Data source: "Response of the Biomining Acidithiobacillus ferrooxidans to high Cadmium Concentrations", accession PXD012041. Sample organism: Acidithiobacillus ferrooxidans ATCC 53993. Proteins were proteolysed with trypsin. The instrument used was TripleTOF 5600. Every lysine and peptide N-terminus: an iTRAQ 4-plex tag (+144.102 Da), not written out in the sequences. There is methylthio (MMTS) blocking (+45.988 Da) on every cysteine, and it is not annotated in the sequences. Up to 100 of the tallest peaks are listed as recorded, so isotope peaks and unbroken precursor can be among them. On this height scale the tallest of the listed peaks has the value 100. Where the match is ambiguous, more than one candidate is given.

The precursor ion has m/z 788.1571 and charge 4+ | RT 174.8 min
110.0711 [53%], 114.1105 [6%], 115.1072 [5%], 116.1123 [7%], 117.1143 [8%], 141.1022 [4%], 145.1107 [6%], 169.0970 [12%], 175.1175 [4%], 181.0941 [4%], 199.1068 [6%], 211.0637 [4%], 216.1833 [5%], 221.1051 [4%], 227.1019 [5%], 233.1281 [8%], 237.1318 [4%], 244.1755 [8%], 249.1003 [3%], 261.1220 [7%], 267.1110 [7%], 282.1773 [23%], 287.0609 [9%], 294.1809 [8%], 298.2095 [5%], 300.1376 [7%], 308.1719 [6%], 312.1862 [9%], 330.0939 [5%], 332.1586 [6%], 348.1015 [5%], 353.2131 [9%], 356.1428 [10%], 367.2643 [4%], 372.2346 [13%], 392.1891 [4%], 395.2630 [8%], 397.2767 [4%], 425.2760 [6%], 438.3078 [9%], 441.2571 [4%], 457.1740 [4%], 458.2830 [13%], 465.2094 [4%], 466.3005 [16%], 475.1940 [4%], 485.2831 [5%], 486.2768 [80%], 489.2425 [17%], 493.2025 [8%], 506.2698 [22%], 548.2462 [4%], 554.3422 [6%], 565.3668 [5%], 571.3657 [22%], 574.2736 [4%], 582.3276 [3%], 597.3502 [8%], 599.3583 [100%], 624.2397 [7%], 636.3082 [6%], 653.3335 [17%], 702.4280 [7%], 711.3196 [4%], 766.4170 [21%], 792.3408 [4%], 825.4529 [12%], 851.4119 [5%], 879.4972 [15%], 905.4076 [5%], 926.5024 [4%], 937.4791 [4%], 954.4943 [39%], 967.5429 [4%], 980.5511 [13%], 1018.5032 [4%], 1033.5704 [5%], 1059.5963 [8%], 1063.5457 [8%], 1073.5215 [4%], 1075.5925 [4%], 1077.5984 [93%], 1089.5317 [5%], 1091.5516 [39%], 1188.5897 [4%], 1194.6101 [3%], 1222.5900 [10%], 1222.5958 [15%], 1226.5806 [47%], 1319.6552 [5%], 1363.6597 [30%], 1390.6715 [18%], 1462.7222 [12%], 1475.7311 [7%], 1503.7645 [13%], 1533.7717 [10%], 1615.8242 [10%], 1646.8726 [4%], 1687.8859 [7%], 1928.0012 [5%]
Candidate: VQNIPEEHMPALLAVHCPTILFPYAR (very strong)
Modifications: only the fixed ones
Chemical formula: C141[13C]3H225N36[15N]O36S3
Error: -4.9 ppm
Explained intensity: 83%
Bond coverage: 22 of 25
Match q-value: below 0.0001
Protein: Protein-export protein SecB (secB, B5EKH2)
Protein positions: 85-110
Protein's organism: Acidithiobacillus ferrooxidans
Precursor neutral mass: 3148.599 Da
Fragment assignments:
175.1175: y(1) +R
506.2698: y(4) +PYA
653.3335: y(5) +F
766.4170: y(6) +L
879.4972: y(7) +I
980.5511: y(8) +T
1077.5984: y(9) +P
1226.5806: y(10) +C
1363.6597: y(11) +H
1462.7222: y(12) +V
1533.7717: y(13) +A
1928.0012: y(17)
244.1755: b(1) +V
372.2346: b(2) +Q
486.2768: b(3) +N
599.3583: b(4) +I
825.4529: b(6) +PE
954.4943: b(7) +E
1091.5516: b(8) +H
1222.5958: b(9) +M
1319.6552: b(10) +P
1390.6715: b(11) +A
1503.7645: b(12) +L
1687.8859: b(14) +LA
392.1891: y(3)-NH3
489.2425: y(4)-NH3
636.3082: y(5)-NH3
1059.5963: y(9)-H2O
582.3276: b(4)-NH3
937.4791: b(7)-NH3
216.1833: a(1)
458.2830: a(3)
571.3657: a(4)
926.5024: a(7)
141.1022: internal PA-CO
169.0970: internal PA
181.0941: internal PT-H2O
199.1068: internal PT
227.1019: internal PE
233.1281: internal PY-CO
237.1318: internal VH
261.1220: internal PY
282.1773: internal PAL
287.0609: internal HC
298.2095: internal ALL
300.1376: internal MPA
308.1719: internal AVH
330.0939: internal CPT-H2O
332.1586: internal PYA
348.1015: internal CPT
356.1428: internal PEE
395.2630: internal PALL
397.2767: internal LLAV
425.2760: internal PTIL
466.3005: internal PALLA
493.2025: internal PEEH
565.3668: internal PALLAV
624.2397: internal PEEHM
110.0711: H immonium
114.1105: reporter
115.1072: reporter
116.1123: reporter
117.1143: reporter